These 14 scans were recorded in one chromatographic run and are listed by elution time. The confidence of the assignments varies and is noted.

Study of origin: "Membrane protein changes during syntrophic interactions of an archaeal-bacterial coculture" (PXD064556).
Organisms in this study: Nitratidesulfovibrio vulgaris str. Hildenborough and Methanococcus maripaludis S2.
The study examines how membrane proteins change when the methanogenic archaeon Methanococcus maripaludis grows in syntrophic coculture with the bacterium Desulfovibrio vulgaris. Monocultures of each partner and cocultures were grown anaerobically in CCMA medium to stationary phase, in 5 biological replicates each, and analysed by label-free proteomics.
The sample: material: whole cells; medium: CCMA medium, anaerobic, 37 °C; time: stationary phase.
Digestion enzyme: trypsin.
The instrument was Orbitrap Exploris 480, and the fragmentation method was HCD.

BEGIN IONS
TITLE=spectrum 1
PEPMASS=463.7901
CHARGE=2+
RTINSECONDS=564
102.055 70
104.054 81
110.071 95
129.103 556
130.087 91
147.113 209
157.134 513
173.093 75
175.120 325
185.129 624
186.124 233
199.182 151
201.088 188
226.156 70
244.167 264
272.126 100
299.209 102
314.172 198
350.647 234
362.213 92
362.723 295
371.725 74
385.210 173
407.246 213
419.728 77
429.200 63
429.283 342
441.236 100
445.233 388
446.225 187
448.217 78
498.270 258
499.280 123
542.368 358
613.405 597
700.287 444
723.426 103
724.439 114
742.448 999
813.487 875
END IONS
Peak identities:
742.448  y7
813.487  y8
185.129  b2
613.405  y6
129.103  y1-H2O
157.134  a2
542.368  y5
429.283  y4
362.723  y7-H2O^2+
244.167  y2
186.124  int. GK
407.246  y8^2+
147.113  y1
314.172  b3
201.088  int. AE
385.210  b4
724.439  y7-H2O
299.209  int. LGK
272.126  int. AEA
130.087  y1-NH3
173.093  int. AE-CO
371.725  y7^2+
102.055  Imm-E
226.156  y2-H2O
Peptide candidates:
#1 IAEALGKPK, 99%

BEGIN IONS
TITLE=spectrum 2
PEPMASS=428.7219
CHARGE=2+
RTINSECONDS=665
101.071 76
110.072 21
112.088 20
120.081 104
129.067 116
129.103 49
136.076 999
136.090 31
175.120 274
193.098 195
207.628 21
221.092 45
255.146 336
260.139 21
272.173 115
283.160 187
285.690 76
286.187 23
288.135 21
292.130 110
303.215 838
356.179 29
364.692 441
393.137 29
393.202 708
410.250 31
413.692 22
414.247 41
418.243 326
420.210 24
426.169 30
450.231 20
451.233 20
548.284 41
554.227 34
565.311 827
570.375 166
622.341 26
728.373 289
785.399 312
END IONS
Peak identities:
136.076  Imm-Y
303.215  y2
565.311  y4
393.202  y6^2+
364.692  y5^2+
418.243  y3
785.399  y6
728.373  y5
175.120  y1
193.098  int. GY-CO
283.160  y4^2+
129.067  b2
292.130  b3
120.081  Imm-F
101.071  a2
221.092  int. GY
548.284  y4-NH3
554.227  b5
426.169  int. YFD
356.179  y5-NH3^2+
420.210  precursor-NH3^2+
286.187  y2-NH3
112.088  Imm-R-NH3
Peptide candidates:
#1 AGYFDKR, 99%

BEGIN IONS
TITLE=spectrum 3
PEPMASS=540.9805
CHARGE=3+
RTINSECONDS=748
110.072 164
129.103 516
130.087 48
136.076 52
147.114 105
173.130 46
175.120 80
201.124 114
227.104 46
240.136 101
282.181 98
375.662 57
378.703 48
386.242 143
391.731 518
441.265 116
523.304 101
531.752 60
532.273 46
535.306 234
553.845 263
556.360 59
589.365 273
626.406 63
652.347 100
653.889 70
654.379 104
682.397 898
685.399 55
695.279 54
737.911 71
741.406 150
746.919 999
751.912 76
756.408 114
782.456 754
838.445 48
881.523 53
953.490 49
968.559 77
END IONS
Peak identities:
746.919  y15^2+
682.397  y14^2+
589.365  y12^2+
553.845  y11^2+
535.306  precursor-NH3^3+
240.136  b2-H2O
175.120  y1
737.911  y15-H2O^2+
653.889  y13^2+
626.406  y6
Peptide candidates:
#1 KEGEAPAGVRPVVVGR, 90%

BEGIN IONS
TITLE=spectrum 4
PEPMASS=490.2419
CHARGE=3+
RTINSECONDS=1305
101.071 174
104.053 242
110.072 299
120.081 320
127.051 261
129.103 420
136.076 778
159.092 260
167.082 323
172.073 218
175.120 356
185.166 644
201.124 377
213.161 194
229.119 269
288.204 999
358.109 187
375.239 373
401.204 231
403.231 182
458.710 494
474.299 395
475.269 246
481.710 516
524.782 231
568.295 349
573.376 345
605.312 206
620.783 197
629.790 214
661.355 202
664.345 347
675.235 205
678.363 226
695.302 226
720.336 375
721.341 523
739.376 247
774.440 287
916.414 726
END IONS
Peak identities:
136.076  Imm-Y
129.103  y1-H2O
774.440  y6
159.092  Imm-W
172.073  b2
661.355  y5
101.071  Imm-Q
Peptide candidates:
#1 GNYSSWLEQKEK, 90%

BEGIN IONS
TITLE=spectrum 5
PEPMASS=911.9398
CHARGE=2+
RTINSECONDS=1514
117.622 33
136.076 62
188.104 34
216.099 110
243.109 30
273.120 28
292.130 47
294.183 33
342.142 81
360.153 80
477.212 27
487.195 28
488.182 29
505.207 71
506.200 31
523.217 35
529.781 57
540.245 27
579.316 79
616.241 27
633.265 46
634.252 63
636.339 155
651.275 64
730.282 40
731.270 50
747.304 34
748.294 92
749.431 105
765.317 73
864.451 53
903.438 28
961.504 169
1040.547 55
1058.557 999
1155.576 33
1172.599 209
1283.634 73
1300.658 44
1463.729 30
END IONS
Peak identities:
1058.557  y10
1172.599  y11
961.504  y9
636.339  y6
216.099  b2
748.294  b7-NH3
342.142  b4-H2O
360.153  b4
579.316  y5
1283.634  y12-NH3
765.317  b7
505.207  b5-H2O
651.275  b6
634.252  b6-NH3
136.076  Imm-Y
529.781  y10^2+
1040.547  y10-H2O
864.451  y8
292.130  int. YQ
633.265  b6-H2O
1300.658  y12
523.217  b5
747.304  b7-H2O
188.104  a2
294.183  y2
1155.576  y11-NH3
243.109  int. QN
1463.729  y13
273.120  b3
Peptide candidates:
#1 NTGSYQNPPDLGPSTFK, 99%

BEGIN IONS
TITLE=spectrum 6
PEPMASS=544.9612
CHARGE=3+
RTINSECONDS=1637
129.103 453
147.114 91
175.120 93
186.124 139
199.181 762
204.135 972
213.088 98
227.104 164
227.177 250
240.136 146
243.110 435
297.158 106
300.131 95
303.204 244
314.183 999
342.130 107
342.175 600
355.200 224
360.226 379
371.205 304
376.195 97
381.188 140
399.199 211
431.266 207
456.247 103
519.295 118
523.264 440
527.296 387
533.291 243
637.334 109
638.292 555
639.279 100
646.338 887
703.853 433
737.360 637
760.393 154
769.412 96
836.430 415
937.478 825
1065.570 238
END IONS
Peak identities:
646.338  y11^2+
937.478  y8
199.181  a2
737.360  y6
638.292  y5
523.264  y4
703.853  y12^2+
836.430  y7
227.177  b2
533.291  y9^2+
1065.570  y9
355.200  int. PEK
227.104  int. PE
760.393  y13^2+
637.334  y11-H2O^2+
342.130  int. DPE
456.247  int. PEKT
213.088  int. DP
376.195  y3
175.120  y1
Peptide candidates:
#1 ILDPEKTVVDFNSR, 99%

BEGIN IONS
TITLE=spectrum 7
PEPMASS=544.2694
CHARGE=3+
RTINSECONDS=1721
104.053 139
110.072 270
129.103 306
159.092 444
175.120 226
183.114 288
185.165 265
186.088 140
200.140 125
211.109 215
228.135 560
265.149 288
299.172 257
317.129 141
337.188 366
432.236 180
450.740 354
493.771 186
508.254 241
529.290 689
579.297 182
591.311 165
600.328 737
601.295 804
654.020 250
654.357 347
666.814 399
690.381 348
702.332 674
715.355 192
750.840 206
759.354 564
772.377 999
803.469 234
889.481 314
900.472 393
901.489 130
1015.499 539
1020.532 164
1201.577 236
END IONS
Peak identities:
772.377  y7
601.295  y10^2+
600.328  y5
529.290  y4
702.332  y12^2+
759.354  y13^2+
228.135  b2
1015.499  y9
159.092  Imm-W
666.814  y11^2+
900.472  y8
450.740  y8^2+
265.149  y4^2+
299.172  b3
508.254  y9^2+
1201.577  y10
175.120  y1
211.109  b2-NH3
750.840  y13-NH3^2+
715.355  y6
432.236  y3
317.129  int. NAM
186.088  int. NA
104.053  Imm-M
200.140  a2
Peptide candidates:
#1 LNAMWDKGDAPWAR, 99%

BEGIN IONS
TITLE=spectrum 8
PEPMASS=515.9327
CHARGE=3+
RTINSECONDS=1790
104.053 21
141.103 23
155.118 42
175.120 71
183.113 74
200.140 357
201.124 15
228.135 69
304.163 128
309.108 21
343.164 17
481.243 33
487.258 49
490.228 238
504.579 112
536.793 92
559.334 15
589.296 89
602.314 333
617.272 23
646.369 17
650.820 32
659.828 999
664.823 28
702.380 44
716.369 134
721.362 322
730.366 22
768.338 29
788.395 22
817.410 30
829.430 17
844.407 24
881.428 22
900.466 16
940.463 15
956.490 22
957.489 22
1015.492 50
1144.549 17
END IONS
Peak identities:
659.828  y11^2+
200.140  a2
602.314  y10^2+
490.228  y4
716.369  y12^2+
304.163  y2
536.793  y9^2+
589.296  y5
175.120  y1
228.135  b2
487.258  y8^2+
702.380  y6
650.820  y11-H2O^2+
817.410  y7
844.407  b7
957.489  b8
956.490  y8-NH3
104.053  Imm-M
343.164  b3
940.463  b8-NH3
Peptide candidates:
#1 NLDMVRDLVGEER, 99%

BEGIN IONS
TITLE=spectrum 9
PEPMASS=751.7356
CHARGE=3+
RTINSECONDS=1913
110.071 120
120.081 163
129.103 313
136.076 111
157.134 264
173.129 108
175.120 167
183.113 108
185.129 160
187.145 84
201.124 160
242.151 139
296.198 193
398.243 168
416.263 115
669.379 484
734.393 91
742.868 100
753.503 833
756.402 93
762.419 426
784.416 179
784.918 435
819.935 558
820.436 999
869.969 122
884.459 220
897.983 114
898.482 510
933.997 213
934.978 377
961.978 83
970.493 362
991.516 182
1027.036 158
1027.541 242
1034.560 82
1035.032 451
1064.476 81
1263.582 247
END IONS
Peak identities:
820.436  y14^2+ M+1
819.935  y14^2+
669.379  y12^2+
762.419  y13^2+
934.978  y16^2+
970.493  y17^2+
1027.541  y18^2+ M+1
884.459  y15^2+
296.198  b3-H2O
175.120  y1
120.081  Imm-F
201.124  b2
1027.036  y18^2+
110.071  Imm-H
183.113  b2-H2O
173.129  a2
961.978  y17-NH3^2+
Peptide candidates:
#1 VTLATEDWPATFAHTIRPAR, 90%

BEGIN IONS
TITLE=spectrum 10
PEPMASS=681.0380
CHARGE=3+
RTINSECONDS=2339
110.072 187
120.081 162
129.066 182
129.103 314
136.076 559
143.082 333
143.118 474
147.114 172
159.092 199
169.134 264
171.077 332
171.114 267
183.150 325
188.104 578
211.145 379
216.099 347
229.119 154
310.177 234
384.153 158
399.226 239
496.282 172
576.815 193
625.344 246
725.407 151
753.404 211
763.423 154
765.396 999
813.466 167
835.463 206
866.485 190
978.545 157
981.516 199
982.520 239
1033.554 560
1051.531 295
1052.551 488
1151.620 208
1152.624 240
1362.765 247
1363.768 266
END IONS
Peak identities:
765.396  y14^2+
1033.554  y9
136.076  Imm-Y
143.118  a2
129.103  y1-H2O
171.114  b2
399.226  b4
110.072  Imm-H
147.114  y1
813.466  y7
384.153  int. PGDN
Peptide candidates:
#1 GIIDLPGDNIGYMATLHLK, 90%
Probably mixed in: NTPVDKGGIGPVGYPLVADIQHELAR, 4+, precursor 679.87. Ions: b2 216.099, y5 625.344, y6 753.404, y7 866.485, y8 981.516, y9 1052.551, y10 1151.620

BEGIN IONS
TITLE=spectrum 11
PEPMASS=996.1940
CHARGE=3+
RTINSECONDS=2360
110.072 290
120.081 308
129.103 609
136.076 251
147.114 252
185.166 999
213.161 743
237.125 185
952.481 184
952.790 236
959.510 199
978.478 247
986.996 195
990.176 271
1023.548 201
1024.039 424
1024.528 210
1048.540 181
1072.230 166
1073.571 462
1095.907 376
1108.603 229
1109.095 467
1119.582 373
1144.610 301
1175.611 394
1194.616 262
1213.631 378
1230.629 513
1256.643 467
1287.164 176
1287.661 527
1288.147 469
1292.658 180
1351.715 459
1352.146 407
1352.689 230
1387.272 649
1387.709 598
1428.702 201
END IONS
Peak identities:
129.103  y1-H2O
1387.709  b13-H2O
120.081  Imm-F
990.176  precursor-H2O^3+
147.114  y1
1428.702  y26-NH3^2+
1292.658  b12
Peptide candidates:
#1 ISLFEKMTGADVIDSTSDDEKIVFVVK, 60%
#2 other, 40%

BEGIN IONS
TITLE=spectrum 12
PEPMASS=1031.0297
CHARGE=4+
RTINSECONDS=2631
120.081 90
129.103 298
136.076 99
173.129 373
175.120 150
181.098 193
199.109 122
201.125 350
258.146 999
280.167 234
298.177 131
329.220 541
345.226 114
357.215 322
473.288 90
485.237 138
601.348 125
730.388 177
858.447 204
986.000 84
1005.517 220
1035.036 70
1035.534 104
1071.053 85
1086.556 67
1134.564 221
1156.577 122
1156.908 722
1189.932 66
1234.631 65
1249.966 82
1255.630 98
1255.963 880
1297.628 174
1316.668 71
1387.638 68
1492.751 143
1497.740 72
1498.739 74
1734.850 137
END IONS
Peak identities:
258.146  b3
329.220  a4
173.129  a2
201.125  b2
357.215  b4
280.167  int. VPT-H2O
1134.564  y9
1005.517  y8
858.447  y7
181.098  int. PT-H2O
730.388  y6
1297.628  y10
175.120  y1
485.237  int. PGSDK
298.177  int. VPT
601.348  y5
199.109  int. PT
1156.577  y30^3+
345.226  y3
1035.534  b20^2+ M+1
136.076  Imm-Y
1255.630  y33^3+
473.288  y4
120.081  Imm-F
1498.739  y12 M+1
1497.740  y12
1035.036  b20^2+
Peptide candidates:
#1 SLGVPTVPGSDKPIYDELEAEKVAQSLYEFQEQQGIR, 90%

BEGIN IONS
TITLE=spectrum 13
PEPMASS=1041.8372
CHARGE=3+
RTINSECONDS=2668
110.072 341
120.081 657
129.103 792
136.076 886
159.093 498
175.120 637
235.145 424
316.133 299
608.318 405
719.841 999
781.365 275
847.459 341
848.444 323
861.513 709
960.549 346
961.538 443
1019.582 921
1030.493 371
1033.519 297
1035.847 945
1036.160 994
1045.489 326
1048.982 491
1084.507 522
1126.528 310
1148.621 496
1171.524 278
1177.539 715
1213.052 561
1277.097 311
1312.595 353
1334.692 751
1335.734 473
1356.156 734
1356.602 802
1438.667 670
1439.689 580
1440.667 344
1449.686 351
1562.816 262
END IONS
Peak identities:
1036.160  precursor-NH3^3+
1035.847  precursor-H2O^3+
1019.582  y9
136.076  Imm-Y
129.103  y1-H2O
1334.692  y11
861.513  y7
120.081  Imm-F
159.093  Imm-W
1148.621  y10
235.145  a2
1171.524  b10
781.365  b7
1562.816  y13
Peptide candidates:
#1 YVSKMGDFENYQVDIWEGTPYVEILK, 90%

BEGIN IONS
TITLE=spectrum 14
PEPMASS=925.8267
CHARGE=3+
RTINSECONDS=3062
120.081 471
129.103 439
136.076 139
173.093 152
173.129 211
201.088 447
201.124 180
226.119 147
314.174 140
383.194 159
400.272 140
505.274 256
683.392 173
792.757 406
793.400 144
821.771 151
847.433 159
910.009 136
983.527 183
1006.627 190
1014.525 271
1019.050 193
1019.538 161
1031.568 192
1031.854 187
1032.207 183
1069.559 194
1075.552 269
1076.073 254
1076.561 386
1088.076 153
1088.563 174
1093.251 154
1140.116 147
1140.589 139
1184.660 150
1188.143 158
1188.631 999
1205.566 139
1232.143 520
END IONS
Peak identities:
120.081  Imm-F
201.088  b2
1075.552  y10
505.274  y5
1069.559  b20-H2O^2+
847.433  y8
383.194  b4-H2O
1188.143  y22^2+
173.093  a2
793.400  b8-H2O
314.174  b3
Peptide candidates:
#1 EAISPQNAFVMASLLKEVVQDGTATR, 90%